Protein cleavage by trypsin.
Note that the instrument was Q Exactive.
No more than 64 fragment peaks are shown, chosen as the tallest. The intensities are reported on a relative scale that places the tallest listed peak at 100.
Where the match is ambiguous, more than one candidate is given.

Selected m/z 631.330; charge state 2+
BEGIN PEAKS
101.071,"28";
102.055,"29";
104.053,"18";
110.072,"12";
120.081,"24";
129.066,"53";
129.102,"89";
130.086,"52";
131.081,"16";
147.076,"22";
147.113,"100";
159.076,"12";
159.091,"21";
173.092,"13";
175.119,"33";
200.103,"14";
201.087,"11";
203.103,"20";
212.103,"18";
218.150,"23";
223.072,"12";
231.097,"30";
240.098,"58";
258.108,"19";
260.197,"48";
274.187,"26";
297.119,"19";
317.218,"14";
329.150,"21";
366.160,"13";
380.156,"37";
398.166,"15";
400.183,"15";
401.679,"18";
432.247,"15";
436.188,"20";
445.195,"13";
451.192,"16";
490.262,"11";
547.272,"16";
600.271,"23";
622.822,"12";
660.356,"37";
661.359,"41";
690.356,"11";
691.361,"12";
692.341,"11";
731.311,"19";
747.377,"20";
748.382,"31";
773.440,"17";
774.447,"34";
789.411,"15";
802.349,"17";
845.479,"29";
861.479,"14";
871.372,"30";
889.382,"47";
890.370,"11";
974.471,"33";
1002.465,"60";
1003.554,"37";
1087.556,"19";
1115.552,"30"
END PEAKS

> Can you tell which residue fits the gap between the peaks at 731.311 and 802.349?
Peak-to-peak difference 71.038; matches alanine (A), residue mass 71.037.

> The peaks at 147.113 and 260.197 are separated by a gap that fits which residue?
Peak-to-peak difference 113.084; matches leucine or isoleucine (L/I), residue mass 113.084.

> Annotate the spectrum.
imm E 102.055
imm M 104.053
y1-H2O 129.102
y1-NH3 130.086
y1 147.113
y2 260.197
b7(2+) 366.160
b8(2+) 401.679
b9-H2O(2+) 436.188
b9(2+) 445.195
b6 600.271
precursor-NH3(2+) 622.822
b7 731.311
b8 802.349
b9-H2O 871.372
b9 889.382
a10 974.471
b10 1002.465
a11 1087.556
b11 1115.552

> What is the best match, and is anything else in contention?
RGDAEAMASLLK
Confidence in the match: very strong, 99%
Other candidates: n/a

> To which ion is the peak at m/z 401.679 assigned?
You are looking at b8(2+) at m/z 401.679, which corresponds to the first 8 residues (RGDAEAMA), charge 2+.